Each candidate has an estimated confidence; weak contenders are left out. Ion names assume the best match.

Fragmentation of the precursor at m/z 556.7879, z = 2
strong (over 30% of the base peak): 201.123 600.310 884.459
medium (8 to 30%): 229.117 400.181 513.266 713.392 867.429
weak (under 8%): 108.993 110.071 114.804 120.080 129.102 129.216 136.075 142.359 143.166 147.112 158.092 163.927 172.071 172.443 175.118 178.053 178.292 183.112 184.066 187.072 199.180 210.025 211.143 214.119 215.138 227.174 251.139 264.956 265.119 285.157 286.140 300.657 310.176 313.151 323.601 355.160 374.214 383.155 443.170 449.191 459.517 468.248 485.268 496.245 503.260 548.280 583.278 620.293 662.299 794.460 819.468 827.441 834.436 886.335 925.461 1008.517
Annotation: y1 +R = 175.118, y3 +AQ = 374.214, y4 +E = 503.260, y5 +P = 600.310, y5++ = 300.657, y6 +L = 713.392, y7 +N = 827.441, y8 +G = 884.459, b2 +DL = 229.117, b3 +G = 286.140, b4 +N = 400.181, b5 +L = 513.266, y1-NH3 = 158.092, y5-NH3 = 583.278, y8-NH3 = 867.429, b4-NH3 = 383.155, b5-NH3 = 496.245, a2 = 201.123, a5 = 485.268, precursor-NH3++ = 548.280, internal GN = 172.071, internal LP = 211.143, internal LGN = 285.157
Matches:
1) DLGNLPEAQR 99%
Mods: none | Elemental formula: C46H77N15O17 | Theoretical neutral mass: 1111.5622 Da | Explained intensity: 72% | Backbone bonds with an ion: 7 of 9 | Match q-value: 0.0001 | Protein match: Starch-binding domain-containing protein 1 (Stbd1, Q8C7E7) | Location: 92-101 | Organism: Mus musculus | Precursor neutral mass: 1111.561 Da | Order not shown by the fragments: D1-L2, A8-Q9

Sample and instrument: The material is from Mus musculus. The sample: strain: GC-1 spermatogonial cell line; material: cell lysate; extract: anti-Flag immunoprecipitation, in-gel digest. Proteins were proteolysed with trypsin. Measured on Orbitrap Fusion Lumos. The software merged each recognised isotope cluster into one peak at charge 1.